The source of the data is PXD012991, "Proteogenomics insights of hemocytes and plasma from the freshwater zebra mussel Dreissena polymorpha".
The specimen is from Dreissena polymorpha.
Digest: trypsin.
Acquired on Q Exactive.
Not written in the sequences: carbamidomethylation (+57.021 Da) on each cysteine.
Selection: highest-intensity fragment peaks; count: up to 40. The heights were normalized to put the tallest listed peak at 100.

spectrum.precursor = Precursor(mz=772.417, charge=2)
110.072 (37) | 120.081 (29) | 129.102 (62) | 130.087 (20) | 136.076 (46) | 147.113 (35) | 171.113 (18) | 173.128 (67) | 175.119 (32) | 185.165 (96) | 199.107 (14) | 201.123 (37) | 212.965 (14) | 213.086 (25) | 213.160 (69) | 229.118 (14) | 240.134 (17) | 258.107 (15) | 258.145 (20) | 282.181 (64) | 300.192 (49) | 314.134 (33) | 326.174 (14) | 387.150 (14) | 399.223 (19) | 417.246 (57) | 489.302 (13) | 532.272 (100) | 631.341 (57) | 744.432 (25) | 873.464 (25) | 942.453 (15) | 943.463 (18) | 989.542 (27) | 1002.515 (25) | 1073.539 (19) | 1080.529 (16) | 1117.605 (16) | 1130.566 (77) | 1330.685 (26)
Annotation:
y1-H2O: 129.102
y1-NH3: 130.087
y1: 147.113
a2: 171.113
b2: 199.107
b3: 314.134
y5: 489.302
y9: 989.542
y10: 1117.605
Likeliest peptide: TPDIQCVQIASAIK (prob. 90%)
Mods: only the fixed ones
Theoretical neutral mass: 1542.8076 Da
Backbone bonds with an ion: 6 of 13
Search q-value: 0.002
Protein match: Endonuclease/exonuclease/phosphatase domain-containing protein (DPMN_046475, A0A9D4D6V4)
Organism: Dreissena polymorpha
Order taken from the database: T1-P2, C6-I9, A10-I13